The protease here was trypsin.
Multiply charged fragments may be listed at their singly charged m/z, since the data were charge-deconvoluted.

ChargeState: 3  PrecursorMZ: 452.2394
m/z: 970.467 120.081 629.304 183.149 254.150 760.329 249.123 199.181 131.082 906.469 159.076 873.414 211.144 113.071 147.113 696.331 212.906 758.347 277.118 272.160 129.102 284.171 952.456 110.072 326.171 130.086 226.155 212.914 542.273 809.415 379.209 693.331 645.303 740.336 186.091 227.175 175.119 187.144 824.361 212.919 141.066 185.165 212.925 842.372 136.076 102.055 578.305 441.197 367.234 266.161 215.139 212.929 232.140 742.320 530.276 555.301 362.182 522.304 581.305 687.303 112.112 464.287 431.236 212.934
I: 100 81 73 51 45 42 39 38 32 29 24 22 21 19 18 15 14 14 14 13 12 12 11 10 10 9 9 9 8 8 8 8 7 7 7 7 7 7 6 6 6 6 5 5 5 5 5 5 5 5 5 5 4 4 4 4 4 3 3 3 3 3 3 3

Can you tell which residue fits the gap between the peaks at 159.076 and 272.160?
The two peaks differ by 113.084; this matches leucine or isoleucine (L/I), residue mass 113.084.

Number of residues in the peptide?
A total of 12 residues.

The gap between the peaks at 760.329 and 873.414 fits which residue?
Gap: 113.085 | Match: leucine or isoleucine (L/I) | Residue mass: 113.084

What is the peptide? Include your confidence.
GTIIPLDDM(ox)VHK - very high, 99%

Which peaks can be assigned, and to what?
* 970.467 = y8
* 254.150 = b3-H2O
* 760.329 = y6
* 131.082 = a2
* 906.469 = y8-CH4SO
* 159.076 = b2
* 873.414 = y7
* 147.113 = y1
* 696.331 = y6-CH4SO
* 272.160 = b3
* 129.102 = y1-H2O
* 284.171 = y2
* 952.456 = y8-H2O
* 110.072 = H immonium
* 326.171 = int. PLD
* 130.086 = y1-NH3
* 809.415 = y7-CH4SO
* 645.303 = y5
* 141.066 = b2-H2O
* 441.197 = int. PLDD
* 367.234 = b4-H2O
* 266.161 = y2-H2O
* 742.320 = y6-H2O
* 530.276 = y4
* 581.305 = y5-CH4SO
* 687.303 = int. PLDDM(ox)V
* 464.287 = b5-H2O

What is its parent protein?
Benzyl alcohol O-benzoyltransferase (HSR201, Q8GT20, Nicotiana tabacum), residues 226 to 237; it is shared, with other genes numbering 1.